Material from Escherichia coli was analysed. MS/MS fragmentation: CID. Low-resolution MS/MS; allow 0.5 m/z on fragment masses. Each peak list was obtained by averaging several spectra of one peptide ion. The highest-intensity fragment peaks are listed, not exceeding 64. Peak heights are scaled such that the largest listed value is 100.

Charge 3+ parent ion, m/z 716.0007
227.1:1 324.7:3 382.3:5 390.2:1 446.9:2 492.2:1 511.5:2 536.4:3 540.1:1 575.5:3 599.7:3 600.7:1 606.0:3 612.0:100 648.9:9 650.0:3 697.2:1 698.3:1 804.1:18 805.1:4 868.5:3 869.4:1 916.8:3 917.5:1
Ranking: {"Q[Gln->pyro-Glu]SDPEYFFKEEDRLFGR": 0.99}
Theoretical neutral mass: 2144.9803 Da
Explained intensity: 85%
Bond coverage: 8 of 16
Protein: Tyrosine--tRNA ligase (tyrS, P0AGJ9)
Organism: Escherichia coli
Fragment ions: 612.0 [y14^3]; 804.1 [y12^2]; 648.9 [y10^2]; 382.3 [y6^2]; 324.7 [y5^2]; 536.4 [y12^3]; 575.5 [y9^2]; 868.5 [y13^2]; 916.8 [y14^2]; 446.9 [y7^2]